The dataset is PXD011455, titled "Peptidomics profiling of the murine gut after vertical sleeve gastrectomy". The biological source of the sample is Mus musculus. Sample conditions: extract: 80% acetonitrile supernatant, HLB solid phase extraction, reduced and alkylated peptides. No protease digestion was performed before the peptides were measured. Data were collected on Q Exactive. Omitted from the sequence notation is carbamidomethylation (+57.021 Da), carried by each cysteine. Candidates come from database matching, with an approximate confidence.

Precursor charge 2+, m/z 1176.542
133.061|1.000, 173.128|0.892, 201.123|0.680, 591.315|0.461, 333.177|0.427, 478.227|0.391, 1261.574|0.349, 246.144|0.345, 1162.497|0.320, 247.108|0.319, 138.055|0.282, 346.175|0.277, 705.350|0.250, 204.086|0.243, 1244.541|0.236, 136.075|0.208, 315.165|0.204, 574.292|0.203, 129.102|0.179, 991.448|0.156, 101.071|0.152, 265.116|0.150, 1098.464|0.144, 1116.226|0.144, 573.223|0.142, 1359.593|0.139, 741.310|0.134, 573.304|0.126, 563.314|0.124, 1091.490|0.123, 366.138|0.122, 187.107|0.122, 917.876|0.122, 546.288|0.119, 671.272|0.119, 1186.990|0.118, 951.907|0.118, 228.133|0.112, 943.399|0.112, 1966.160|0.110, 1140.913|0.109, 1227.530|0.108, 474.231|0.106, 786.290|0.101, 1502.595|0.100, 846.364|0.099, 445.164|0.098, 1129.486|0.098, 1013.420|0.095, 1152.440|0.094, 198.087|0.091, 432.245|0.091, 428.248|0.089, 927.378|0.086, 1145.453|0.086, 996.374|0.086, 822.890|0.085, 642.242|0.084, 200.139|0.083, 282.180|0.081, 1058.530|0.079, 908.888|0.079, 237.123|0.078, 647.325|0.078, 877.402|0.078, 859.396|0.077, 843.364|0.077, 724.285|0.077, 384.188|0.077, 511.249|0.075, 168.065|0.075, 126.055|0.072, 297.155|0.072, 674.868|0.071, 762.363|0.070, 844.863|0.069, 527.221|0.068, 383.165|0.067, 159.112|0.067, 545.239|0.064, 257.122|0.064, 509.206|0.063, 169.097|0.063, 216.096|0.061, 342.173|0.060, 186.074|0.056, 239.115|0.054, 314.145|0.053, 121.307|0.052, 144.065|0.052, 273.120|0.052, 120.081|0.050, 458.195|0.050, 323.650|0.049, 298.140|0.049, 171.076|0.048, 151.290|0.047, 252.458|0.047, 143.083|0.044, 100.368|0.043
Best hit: YTVNINGNDGNVDGSGQQSVSIN (confident, 99%)
Chemical formula: C95H150N30O40; Monoisotopic mass: 2351.0626 Da; Explained intensity: 61%; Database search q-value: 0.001; Protein: Gastrokine-1 (Gkn1, Q9CR36); Species: Mus musculus; Order taken from the database: Y1-T2, V3-N4, N8-D9, G10-N11, D13-Q17, Q18-S19
Peaks accounted for: y1 133.061 | y2 246.144 | y3 333.177 | y4 432.245 | y6 647.325 | y11 1091.490 | b2 265.116 | b4 478.227 | b5 591.315 | b6 705.350 | b7 762.363 | b9 991.448 | b11 1162.497 | b12 1261.574 | y2-H2O 228.133 | y3-H2O 315.165 | b2-H2O 247.108 | b3-H2O 346.175 | b5-H2O 573.304 | b5-NH3 574.292 | b8-NH3 859.396 | b12-NH3 1244.541 | b13-NH3 1359.593 | a2 237.123 | a5 563.314 | int SV-CO 159.112 | int SV-H2O 169.097 | int TV-CO 173.128 | int SV 187.107 | int QS-H2O 198.087 | int TV 201.123 | int QS 216.096 | int QQ 257.122 | int SGQ 273.120 | int GQQ 314.145 | int NIN 342.173 | int TVNI 428.248 | Q immonium 101.071 | Y immonium 136.075